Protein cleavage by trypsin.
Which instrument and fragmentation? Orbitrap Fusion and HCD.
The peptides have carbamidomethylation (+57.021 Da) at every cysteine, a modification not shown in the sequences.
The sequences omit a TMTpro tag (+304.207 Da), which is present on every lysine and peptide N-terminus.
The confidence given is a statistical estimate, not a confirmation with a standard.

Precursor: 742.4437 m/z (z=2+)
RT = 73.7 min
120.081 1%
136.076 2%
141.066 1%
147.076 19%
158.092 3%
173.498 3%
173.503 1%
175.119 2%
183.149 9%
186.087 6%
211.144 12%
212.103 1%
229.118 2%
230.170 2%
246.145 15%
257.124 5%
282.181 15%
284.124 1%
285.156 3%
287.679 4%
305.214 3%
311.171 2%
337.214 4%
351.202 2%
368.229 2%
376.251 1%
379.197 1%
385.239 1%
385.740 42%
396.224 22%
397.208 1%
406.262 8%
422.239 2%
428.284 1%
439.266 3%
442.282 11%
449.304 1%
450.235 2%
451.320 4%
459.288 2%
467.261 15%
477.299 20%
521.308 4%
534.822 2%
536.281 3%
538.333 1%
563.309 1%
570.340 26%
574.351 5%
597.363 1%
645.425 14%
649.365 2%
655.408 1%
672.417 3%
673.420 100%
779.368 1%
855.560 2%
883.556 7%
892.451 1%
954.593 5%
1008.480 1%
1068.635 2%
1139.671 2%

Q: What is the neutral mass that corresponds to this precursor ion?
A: 1482.873 Da, the result of (m/z minus 1.00728) times 2.

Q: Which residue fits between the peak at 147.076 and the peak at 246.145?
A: Here the gap is 99.069, a match for valine (V) with its residue mass of 99.068.

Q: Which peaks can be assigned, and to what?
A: 147.076 y(1) +Q; 246.145 y(2) +V; 406.262 b(1) +T; 477.299 b(2) +A; 574.351 b(3) +P; 673.420 b(4) +V; 883.556 b(6) +PL; 954.593 b(7) +A; 1068.635 b(8) +N; 1139.671 b(9) +A; 229.118 y(2)-NH3; 459.288 b(2)-H2O; 655.408 b(4)-H2O; 449.304 a(2); 645.425 a(4); 855.560 a(6); 158.092 int AN-CO; 183.149 int PL-CO; 186.087 int AN; 211.144 int PL; 257.124 int ANA; 282.181 int PLA; 285.156 int NAV; 396.224 int PLAN; 467.261 int PLANA; 305.214 intact tag

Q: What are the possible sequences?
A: TAPVPLANAVVQ
Assignment confidence: 99%

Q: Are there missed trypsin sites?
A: No, none.